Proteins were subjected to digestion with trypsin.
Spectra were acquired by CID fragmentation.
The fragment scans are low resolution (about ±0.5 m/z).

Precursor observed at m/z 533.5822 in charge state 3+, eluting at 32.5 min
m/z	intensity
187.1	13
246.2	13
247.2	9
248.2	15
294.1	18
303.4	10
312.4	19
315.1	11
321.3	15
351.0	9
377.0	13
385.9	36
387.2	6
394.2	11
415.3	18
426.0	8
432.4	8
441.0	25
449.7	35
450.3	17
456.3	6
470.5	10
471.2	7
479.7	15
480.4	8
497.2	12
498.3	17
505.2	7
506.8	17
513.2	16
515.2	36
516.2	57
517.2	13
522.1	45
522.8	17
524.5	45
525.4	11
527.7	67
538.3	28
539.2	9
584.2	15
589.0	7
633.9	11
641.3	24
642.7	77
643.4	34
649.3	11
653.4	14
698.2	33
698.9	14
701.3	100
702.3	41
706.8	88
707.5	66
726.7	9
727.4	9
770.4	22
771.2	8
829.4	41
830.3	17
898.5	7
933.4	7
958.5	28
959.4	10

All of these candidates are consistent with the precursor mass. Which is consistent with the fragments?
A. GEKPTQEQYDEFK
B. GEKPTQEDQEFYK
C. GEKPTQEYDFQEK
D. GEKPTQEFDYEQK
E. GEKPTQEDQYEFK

GEKPTQEQYDEFK, choice A.

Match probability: 99%
Fragment ions: {"b2": 187.1, "y2": 294.1, "b6-18^2": 312.4, "b3": 315.1, "b6^2": 321.3, "b7^2": 385.9, "b4-18": 394.2, "y6^2": 415.3, "b8^2": 449.7, "y7^2": 479.7, "b5": 513.2, "precursor-18^3": 527.7, "y4": 538.3, "y4+i": 539.2, "b10^2": 589.0, "y10-18^2": 633.9, "b6": 641.3, "y10^2": 642.7, "b11^2": 653.4, "y5": 701.3, "y5+i": 702.3, "y11^2": 706.8, "b7": 770.4, "b7+i": 771.2, "y6": 829.4, "y6+i": 830.3, "b8": 898.5, "y7": 958.5, "y7+i": 959.4}